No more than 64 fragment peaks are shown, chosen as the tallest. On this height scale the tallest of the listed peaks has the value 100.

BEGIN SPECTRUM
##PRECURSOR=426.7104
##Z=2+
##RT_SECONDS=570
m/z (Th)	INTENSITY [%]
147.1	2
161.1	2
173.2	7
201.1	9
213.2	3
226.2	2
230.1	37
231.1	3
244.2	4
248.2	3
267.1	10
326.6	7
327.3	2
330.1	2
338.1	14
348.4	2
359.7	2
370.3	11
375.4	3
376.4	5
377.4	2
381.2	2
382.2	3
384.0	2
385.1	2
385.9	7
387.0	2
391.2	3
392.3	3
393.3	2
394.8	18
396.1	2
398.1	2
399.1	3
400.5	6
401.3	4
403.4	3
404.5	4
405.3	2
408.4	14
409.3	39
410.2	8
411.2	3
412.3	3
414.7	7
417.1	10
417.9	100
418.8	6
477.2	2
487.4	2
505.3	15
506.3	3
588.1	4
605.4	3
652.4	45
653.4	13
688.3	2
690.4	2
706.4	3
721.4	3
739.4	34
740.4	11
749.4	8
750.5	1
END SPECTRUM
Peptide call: LSM[+15.9949]EQTK
Match confidence: almost certain
Precursor error: +0.4 ppm
Observed mass: 851.406 Da
Ions assigned: y1+ (147.1); y2+ (248.2); y3+ (376.4); y4+ (505.3); y5+ (652.4); y6+ (739.4); y6++ (370.3); b2+ (201.1); b4+ (477.2); b5+ (605.4); b6+ (706.4); y6-H2O+ (721.4); b3-H2O+ (330.1); b6-H2O+ (688.3); a2+ (173.2); precursor-H2O++ (417.9); y3+ M+1 (377.4); y4+ M+1 (506.3); y5+ M+1 (653.4); y6+ M+1 (740.4)

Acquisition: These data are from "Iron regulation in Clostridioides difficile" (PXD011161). Sample from Clostridioides difficile 050-P50-2011. The study examines how Clostridioides difficile adapts to iron limitation and what role the ferric uptake regulator Fur plays, using transcriptomics, proteomics and metabolomics. Wild type and a fur mutant were grown in minimal medium with low (0.2 µM) or high (15 µM) iron and harvested in exponential phase. Experimental condition: material: cells (cytoplasmic proteome); genotype: wild type; treatment: high iron; dose: 15 µM iron; time: exponential growth phase; medium: Clostridium difficile minimal medium (CDMM). The digest was prepared with trypsin. Setup: LTQ Orbitrap Elite, CID. MS2 resolution: low (0.5 m/z tolerance).